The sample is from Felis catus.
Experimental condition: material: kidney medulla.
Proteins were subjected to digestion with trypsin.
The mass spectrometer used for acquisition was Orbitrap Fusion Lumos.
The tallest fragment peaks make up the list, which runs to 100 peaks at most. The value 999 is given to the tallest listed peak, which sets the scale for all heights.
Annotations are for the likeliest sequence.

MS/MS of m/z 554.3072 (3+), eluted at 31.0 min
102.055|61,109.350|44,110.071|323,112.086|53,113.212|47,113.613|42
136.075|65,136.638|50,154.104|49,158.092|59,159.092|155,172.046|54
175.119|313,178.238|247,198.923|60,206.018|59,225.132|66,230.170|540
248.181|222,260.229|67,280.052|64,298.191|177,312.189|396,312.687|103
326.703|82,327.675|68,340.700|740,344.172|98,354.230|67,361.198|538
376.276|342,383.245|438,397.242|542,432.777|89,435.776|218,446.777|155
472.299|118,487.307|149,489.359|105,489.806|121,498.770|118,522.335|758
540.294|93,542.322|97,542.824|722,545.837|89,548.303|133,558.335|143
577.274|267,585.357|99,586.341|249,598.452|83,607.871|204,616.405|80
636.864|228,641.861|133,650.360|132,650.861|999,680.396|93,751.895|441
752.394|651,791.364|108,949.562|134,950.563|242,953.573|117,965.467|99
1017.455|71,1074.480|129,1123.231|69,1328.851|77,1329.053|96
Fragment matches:
175.119	y_1
361.198	y_2
577.274	y_4
791.364	y_6
1017.455	y_8
1074.480	y_9
435.776	b_4^2+
542.824	b_6^2+
586.341	b_7^2+
650.861	b_8^2+
158.092	y_1-NH3
344.172	y_2-NH3
641.861	b_8-H2O^2+
548.303	precursor-H2O^3+
102.055	imm(E)
112.086	imm(R-NH3)
159.092	imm(W)
230.170	intact tag
Suggested sequence: (tmt)-K(tmt)GPEVDSEWR - 99%
Mods: a TMT 6/10/11-plex tag on the N-terminus and a TMT 6/10/11-plex tag on K1
Formula: C68[13C]8H119N17[15N]2O22
Theoretical neutral mass: 1659.8986 Da
Error: +0.7 ppm
Bond coverage: 7 of 9
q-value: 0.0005
Protein match: Eukaryotic translation initiation factor 3 subunit A (EIF3A, A0ABI7WQT7)
Observed mass: 1659.900 Da